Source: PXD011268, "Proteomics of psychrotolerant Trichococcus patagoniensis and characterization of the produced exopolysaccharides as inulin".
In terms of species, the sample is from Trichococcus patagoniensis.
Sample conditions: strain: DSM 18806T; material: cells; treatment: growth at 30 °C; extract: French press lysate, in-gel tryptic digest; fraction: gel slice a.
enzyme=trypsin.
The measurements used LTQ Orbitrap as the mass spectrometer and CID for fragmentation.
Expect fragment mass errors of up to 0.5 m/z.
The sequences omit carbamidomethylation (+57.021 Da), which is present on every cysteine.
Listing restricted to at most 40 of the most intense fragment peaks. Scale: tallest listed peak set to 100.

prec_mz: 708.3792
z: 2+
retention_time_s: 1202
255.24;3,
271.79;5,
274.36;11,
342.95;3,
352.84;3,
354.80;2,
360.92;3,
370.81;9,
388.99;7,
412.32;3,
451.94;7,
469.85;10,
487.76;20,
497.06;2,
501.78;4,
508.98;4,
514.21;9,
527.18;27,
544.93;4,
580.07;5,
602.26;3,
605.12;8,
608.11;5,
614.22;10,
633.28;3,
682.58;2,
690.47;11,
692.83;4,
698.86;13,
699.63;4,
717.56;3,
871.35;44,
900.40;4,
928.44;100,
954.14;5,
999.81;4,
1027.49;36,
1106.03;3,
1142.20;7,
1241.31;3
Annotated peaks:
274.36 → y2
388.99 → b4
514.21 → y11++
527.18 → b6-H2O
614.22 → y13++ or a7
871.35 → y9
928.44 → y10
1027.49 → y11
Match: TSTVVGPGSDAAVVR
Confidence: 99%
Modified residues: none
Molecular formula: C59H102N18O22
Calculated mass: 1414.7416 Da
Bonds covered: 4 of 14
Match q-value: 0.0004
Protein's organism: Trichococcus patagoniensis
Precursor neutral mass: 1414.744 Da